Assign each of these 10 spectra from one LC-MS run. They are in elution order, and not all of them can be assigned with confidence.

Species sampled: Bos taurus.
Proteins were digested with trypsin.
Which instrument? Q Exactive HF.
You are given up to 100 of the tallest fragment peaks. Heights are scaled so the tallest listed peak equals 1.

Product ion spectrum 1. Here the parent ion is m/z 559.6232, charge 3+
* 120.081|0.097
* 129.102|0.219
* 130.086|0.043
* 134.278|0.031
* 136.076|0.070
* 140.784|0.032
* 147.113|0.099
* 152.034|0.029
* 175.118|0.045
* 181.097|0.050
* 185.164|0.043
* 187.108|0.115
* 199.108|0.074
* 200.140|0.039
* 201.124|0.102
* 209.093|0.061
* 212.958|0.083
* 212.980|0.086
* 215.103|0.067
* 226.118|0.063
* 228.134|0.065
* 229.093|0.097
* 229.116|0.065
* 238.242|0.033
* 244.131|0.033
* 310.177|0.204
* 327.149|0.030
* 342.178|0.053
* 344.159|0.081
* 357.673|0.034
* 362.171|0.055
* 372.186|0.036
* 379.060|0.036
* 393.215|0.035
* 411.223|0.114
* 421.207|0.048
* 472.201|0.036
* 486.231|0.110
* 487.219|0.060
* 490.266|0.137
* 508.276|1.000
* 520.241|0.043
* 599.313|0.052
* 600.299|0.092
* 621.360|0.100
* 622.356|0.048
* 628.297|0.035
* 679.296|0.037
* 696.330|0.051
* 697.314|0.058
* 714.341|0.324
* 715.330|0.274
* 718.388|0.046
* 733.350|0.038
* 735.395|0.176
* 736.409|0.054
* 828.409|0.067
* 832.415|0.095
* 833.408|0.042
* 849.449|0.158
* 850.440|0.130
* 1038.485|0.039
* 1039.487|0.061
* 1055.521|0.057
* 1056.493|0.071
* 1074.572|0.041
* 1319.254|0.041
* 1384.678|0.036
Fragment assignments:
147.113 y1
310.177 y2
411.223 y3
508.276 y4
621.360 y5
735.395 y6
849.449 y7
244.131 b2
372.186 b3
487.219 b4
600.299 b5
715.330 b6
828.409 b7
1056.493 b9
129.102 y1-H2O
130.086 y1-NH3
393.215 y3-H2O
490.266 y4-H2O
832.415 y7-NH3
226.118 b2-H2O
697.314 b6-H2O
1038.485 b9-H2O
520.241 b9-NH3^2+
181.097 internal-PT-H2O
199.108 internal-PT
200.140 internal-IN-CO
201.124 internal-DL-CO
228.134 internal-IN
229.093 internal-NN
229.116 internal-DL
342.178 internal-INN
344.159 internal-PTY-H2O
362.171 internal-PTY
472.201 internal-QDLD
136.076 imm(Y)
Candidate sequences:
#1 N(deam)KQDLDINNIPTYK (favoured, 65%)
#2 NKQDLDIN(deam)NIPTYK (outside chance, 15%)
#3 NKQDLDINNIPTYK at M+1 (outside chance, 5%)
#4 NKQ(deam)DLDINNIPTYK (outside chance, 5%)

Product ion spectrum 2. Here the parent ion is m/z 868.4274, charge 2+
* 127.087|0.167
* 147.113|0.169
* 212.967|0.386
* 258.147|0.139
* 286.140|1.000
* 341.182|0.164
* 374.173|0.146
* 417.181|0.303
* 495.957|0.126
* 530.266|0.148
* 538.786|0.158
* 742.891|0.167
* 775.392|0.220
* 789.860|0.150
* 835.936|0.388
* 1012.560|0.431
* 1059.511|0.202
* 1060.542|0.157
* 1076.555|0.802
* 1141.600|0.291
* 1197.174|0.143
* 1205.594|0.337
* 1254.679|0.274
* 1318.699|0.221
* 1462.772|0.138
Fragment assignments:
147.113 y1
1076.555 y9
538.786 y9^2+
1205.594 y10
286.140 b3
417.181 b4
530.266 b5
1012.560 y9-CH4SO
1141.600 y10-CH4SO
1254.679 y11-CH4SO
258.147 a3
835.936 p-CH4SO^2+
374.173 internal-MLE
Candidate sequences:
#1 ADVMLEPFRPGVM(ox)EK at M+1 (favoured, 65%)
#2 ADVMLEPFRP(ox)GVMEK at M+1 (outside chance, 20%)
Too few site-determining ions to place the modification firmly.

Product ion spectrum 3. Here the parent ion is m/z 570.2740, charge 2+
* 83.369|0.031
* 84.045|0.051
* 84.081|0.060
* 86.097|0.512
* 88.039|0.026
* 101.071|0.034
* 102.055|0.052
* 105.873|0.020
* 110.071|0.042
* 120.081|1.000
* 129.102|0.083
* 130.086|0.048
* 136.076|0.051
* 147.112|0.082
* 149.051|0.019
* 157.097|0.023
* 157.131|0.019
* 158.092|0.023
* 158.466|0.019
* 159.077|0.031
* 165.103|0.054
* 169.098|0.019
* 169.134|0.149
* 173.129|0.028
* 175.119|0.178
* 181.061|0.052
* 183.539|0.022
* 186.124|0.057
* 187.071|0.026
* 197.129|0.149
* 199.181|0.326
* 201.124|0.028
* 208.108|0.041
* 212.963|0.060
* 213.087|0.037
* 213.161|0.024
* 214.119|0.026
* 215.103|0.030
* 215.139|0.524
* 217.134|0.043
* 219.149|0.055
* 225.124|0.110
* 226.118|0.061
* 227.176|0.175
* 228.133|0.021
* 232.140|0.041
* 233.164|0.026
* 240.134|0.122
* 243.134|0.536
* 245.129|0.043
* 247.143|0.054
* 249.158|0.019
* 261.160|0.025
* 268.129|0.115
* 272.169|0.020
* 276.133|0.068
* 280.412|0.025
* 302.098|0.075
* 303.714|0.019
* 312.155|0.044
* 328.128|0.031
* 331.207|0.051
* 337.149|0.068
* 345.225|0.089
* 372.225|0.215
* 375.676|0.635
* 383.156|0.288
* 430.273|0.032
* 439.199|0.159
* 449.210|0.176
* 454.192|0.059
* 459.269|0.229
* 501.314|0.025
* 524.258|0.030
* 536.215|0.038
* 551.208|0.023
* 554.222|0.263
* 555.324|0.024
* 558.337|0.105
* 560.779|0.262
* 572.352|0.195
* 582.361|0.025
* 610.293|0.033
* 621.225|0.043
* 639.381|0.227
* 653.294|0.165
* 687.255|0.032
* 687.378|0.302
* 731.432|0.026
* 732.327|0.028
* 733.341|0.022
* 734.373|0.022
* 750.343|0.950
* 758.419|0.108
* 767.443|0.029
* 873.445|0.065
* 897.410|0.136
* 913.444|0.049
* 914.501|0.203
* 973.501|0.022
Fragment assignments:
175.119 y1
439.199 y3
554.222 y4
653.294 y5
750.343 y6
375.676 y6^2+
897.410 y7
449.210 y7^2+
243.134 b2
158.092 y1-NH3
536.215 y4-H2O
732.327 y6-H2O
225.124 b2-H2O
102.055 a1
215.139 a2
169.134 internal-PV-CO
197.129 internal-PV
215.103 internal-VD
217.134 internal-FP-CO
233.164 internal-LF-CO
245.129 internal-FP
261.160 internal-LF
312.155 internal-PVD
84.045 imm(E-H2O)
86.097 imm(L/I)
88.039 imm(D)
120.081 imm(F)
Candidate sequences:
#1 ELFPVDTM(diox)R (probable, 90%)

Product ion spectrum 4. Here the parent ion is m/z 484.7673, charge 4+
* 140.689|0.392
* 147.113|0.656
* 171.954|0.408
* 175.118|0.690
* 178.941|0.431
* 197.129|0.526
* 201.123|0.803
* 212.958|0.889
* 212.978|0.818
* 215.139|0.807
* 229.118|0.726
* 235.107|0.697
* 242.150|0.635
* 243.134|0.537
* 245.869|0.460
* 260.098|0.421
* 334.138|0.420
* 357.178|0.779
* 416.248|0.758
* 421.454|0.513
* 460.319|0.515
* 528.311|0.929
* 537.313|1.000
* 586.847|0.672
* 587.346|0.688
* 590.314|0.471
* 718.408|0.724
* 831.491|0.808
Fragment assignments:
147.113 y1
460.319 y4
197.129 y5^3+
718.408 y6
831.491 y7
416.248 y7^2+
537.313 y9^2+
586.847 y10^2+
242.150 b2
357.178 b3
528.311 y9-H2O^2+
201.123 internal-TV
215.139 internal-EL-CO
229.118 internal-VE
243.134 internal-EL
334.138 internal-DFA
587.346 y10^2+ isotope
Candidate sequences:
#1 LQDFASTVELLEEGKKK at M+1 (secure, 99%)

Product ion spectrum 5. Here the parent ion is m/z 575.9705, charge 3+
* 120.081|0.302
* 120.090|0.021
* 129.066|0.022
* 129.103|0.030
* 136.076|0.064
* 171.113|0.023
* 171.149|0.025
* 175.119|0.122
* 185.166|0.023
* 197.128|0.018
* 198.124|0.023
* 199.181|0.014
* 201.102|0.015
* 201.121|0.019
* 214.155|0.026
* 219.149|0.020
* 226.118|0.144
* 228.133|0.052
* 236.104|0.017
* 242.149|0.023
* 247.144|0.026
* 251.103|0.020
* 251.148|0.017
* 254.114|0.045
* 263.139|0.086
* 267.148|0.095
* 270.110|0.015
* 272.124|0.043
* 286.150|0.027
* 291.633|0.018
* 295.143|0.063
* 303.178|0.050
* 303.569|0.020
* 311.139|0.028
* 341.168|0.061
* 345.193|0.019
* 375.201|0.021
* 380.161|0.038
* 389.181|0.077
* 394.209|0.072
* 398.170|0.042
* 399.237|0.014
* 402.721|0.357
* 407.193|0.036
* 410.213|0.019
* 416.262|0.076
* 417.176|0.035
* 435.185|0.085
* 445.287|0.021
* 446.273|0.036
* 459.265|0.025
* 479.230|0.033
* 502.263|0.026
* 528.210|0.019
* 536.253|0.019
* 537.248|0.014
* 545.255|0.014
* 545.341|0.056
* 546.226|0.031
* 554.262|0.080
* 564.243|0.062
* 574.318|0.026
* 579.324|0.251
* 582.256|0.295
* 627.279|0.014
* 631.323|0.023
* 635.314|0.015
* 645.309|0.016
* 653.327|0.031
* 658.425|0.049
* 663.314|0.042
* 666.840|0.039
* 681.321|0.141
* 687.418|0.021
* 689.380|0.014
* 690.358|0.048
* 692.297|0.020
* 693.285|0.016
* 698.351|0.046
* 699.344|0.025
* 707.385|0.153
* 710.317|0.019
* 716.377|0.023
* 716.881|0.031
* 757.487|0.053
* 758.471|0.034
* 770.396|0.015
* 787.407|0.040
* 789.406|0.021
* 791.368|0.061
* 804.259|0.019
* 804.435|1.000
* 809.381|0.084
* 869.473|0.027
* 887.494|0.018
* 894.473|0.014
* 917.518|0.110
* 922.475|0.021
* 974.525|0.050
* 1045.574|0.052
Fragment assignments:
175.119 y1
303.178 y2
416.262 y3
579.324 y4
707.385 y5
804.435 y6
402.721 y6^2+
917.518 y7
459.265 y7^2+
1045.574 y8
272.124 b3
435.185 b4
582.256 b5
681.321 b6
809.381 b7
922.475 b8
286.150 y2-NH3
399.237 y3-NH3
690.358 y5-NH3
787.407 y6-NH3
394.209 y6-NH3^2+
254.114 b3-H2O
417.176 b4-H2O
564.243 b5-H2O
663.314 b6-H2O
791.368 b7-H2O
407.193 a4
554.262 a5
653.327 a6
894.473 a8
198.124 internal-PQ-CO
214.155 internal-QL-CO
219.149 internal-FV-CO
226.118 internal-PQ
228.133 internal-VQ
242.149 internal-QL
247.144 internal-FV
251.103 internal-SY
311.139 internal-YF
375.201 internal-FVQ
380.161 internal-SYF-H2O
389.181 internal-PQY
398.170 internal-SYF
502.263 internal-LPQY
120.081 imm(F)
136.076 imm(Y)
Candidate sequences:
#1 PSSYFVQLPQYIQR (secure, 99%)

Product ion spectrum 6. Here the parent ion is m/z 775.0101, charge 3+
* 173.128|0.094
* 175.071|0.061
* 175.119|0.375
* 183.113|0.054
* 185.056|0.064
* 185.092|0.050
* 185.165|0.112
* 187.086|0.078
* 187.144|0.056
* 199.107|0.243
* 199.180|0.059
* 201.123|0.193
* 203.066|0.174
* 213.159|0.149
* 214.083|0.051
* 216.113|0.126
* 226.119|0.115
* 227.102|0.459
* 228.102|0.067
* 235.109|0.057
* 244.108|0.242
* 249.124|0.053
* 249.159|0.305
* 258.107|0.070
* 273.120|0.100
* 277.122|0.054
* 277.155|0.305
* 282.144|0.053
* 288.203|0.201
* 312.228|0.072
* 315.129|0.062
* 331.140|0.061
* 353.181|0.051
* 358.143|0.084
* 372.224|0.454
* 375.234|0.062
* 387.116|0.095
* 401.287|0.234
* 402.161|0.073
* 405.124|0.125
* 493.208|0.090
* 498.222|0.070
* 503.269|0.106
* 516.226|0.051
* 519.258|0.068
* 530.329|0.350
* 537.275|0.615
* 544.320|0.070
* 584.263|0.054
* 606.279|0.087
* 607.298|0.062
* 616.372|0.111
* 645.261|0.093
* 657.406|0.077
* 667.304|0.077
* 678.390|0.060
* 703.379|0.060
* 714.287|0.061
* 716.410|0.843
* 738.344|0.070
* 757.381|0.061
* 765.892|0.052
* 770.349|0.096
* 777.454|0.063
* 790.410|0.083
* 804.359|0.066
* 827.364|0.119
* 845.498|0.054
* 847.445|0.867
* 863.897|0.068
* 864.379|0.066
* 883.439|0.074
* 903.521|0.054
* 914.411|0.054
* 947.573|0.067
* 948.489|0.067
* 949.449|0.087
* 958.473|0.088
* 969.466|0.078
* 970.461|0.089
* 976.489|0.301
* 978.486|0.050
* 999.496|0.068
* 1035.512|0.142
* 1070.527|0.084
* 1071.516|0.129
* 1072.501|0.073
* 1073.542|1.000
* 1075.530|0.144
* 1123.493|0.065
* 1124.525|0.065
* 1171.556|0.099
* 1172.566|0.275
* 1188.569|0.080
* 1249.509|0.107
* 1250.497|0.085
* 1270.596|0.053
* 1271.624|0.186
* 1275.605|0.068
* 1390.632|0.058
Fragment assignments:
175.119 y1
288.203 y2
401.287 y3
530.329 y4
716.410 y5
847.445 y6
976.489 y7
1073.542 y8
537.275 y8^2+
1188.569 y9
1275.605 y10
1390.632 y11
244.108 b2
331.140 b3
516.226 b5
645.261 b6
1249.509 b12
958.473 y7-H2O
1171.556 y9-NH3
714.287 b7-H2O
827.364 b8-H2O
914.411 b9-H2O
216.113 a2
173.128 internal-SL-CO
175.071 internal-SD-CO
183.113 internal-SL-H2O
185.056 internal-SD-H2O
199.107 internal-PE-CO
201.123 internal-SL
203.066 internal-SD
227.102 internal-PE
258.107 internal-QE
273.120 internal-SGQ
315.129 internal-GQE
358.143 internal-PEM
402.161 internal-SGQE
405.124 internal-SDSD
1172.566 y9-NH3 isotope
Candidate sequences:
#1 GWSGQESLSDSDPEMWELLR at M+1 (probable, 90%)

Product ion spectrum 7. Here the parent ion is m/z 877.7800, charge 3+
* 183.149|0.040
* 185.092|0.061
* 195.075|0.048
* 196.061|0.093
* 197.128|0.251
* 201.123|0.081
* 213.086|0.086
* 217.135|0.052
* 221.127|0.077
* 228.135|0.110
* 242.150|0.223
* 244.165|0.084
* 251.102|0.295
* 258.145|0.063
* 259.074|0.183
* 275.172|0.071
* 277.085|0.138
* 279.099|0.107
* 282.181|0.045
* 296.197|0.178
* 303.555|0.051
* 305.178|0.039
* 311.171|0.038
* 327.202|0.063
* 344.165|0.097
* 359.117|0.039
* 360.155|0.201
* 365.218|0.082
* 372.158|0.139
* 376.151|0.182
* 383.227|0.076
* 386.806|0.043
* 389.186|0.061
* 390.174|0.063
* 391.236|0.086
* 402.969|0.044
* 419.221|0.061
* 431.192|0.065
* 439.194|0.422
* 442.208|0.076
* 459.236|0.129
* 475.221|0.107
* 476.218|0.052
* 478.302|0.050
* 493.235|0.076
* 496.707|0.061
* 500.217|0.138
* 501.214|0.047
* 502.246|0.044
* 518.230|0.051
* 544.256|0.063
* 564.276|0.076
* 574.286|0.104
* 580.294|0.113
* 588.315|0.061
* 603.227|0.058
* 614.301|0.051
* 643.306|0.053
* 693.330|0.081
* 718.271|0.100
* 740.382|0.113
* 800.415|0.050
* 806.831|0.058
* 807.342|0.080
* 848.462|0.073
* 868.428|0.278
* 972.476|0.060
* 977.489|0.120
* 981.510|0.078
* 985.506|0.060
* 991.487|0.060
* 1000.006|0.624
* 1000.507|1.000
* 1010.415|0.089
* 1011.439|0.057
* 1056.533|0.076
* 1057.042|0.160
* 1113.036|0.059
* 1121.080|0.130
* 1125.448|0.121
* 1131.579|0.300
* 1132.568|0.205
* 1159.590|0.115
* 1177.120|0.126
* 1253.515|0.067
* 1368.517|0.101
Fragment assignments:
588.315 y5
848.462 y7
1131.579 y10
1000.006 y18^2+
1177.120 y21^2+
277.085 b2
390.174 b3
518.230 b4
991.487 y18-NH3^2+
213.086 b2-CH4SO
259.074 b2-H2O
372.158 b3-H2O
500.217 b4-H2O
868.428 b8-H2O
389.186 internal-M(ox)IQ
431.192 internal-PADF
1000.507 y18^2+ isotope
Candidate sequences:
#1 EM(ox)IQLPGTRPMLDPADFLGLQDR at M+2 (probable, 90%)

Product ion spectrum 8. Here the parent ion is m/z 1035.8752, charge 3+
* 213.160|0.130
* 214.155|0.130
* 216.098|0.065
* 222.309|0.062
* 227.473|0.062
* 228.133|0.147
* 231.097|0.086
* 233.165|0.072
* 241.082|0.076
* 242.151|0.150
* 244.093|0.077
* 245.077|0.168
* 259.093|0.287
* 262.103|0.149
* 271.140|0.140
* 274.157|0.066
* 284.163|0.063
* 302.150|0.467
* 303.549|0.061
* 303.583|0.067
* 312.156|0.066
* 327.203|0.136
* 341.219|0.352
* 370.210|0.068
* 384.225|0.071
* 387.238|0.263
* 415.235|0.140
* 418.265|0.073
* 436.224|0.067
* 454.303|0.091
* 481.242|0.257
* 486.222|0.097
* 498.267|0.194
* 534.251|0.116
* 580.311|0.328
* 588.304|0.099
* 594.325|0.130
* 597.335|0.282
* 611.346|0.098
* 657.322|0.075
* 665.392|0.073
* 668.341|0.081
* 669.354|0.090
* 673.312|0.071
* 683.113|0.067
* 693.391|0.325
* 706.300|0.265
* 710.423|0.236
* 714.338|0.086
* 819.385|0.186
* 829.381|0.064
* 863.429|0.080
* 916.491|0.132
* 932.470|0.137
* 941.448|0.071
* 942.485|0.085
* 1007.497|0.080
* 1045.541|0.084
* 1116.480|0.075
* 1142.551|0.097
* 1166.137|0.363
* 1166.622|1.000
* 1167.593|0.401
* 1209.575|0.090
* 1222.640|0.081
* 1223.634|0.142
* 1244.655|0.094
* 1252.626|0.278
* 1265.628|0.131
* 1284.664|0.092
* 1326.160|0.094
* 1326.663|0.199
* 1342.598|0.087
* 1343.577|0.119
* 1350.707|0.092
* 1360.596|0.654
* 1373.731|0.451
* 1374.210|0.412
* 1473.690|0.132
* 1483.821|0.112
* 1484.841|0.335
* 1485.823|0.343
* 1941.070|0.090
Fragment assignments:
534.251 y5
706.300 y7
819.385 y8
932.470 y9
1045.541 y10
1265.628 y12
1252.626 y24^2+
1326.160 y25^2+
213.160 b2
341.219 b3
454.303 b4
1374.210 y26-NH3^2+
1326.663 y25^2+ isotope
Candidate sequences:
#1 LVQLFPDDTALKNDLGVGYLLIGDNDSAK at M+1 (probable, 90%)

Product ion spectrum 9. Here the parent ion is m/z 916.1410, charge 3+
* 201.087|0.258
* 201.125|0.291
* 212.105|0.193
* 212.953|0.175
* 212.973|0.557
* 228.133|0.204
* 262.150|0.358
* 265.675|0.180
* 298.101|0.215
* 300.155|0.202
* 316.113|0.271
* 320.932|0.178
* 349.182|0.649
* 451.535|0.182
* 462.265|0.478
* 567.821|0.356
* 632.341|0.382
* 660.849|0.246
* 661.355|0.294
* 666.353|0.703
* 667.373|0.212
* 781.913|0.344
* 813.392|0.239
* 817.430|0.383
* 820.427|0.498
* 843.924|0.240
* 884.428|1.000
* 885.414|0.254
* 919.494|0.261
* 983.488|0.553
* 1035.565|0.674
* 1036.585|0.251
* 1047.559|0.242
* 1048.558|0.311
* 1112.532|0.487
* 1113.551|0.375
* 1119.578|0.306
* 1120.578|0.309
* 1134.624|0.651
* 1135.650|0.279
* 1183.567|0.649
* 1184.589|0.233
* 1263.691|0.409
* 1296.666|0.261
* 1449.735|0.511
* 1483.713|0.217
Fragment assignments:
262.150 y2
349.182 y3
462.265 y4
666.353 y6
813.392 y7
884.428 y8
983.488 y9
1112.532 y10
1183.567 y11
1296.666 y12
1035.565 b10
1134.624 b11
1263.691 b12
1449.735 b14
820.427 y8-CH4SO
919.494 y9-CH4SO
1119.578 y11-CH4SO
201.087 internal-AE
298.101 internal-EGE-H2O
300.155 internal-GEL
316.113 internal-EGE
1120.578 y11-CH4SO isotope
Candidate sequences:
#1 VPGPVLTLEEVEGELAEVAM(ox)GFLSSR at M+1 (secure, 98%)

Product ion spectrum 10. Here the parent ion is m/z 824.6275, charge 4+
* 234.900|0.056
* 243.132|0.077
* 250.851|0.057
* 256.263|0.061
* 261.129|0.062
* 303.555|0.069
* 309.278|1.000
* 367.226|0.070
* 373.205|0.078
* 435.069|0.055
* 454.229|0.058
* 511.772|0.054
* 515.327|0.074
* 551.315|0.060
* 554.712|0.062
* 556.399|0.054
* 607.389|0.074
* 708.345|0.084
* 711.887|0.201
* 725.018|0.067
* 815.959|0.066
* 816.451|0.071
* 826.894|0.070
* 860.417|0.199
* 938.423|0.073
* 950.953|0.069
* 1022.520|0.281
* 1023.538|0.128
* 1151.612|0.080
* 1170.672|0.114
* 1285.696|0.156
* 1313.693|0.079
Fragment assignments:
515.327 y4
1022.520 y9
511.772 y9^2+
826.894 y14^2+
950.953 y16^2+
261.129 b2
454.229 y8-H2O^2+
Candidate sequences:
#1 LM(ox)DFAIEAGDEEGTFSLDWEPDSAHVQLR at M+1 (uncertain, 60%)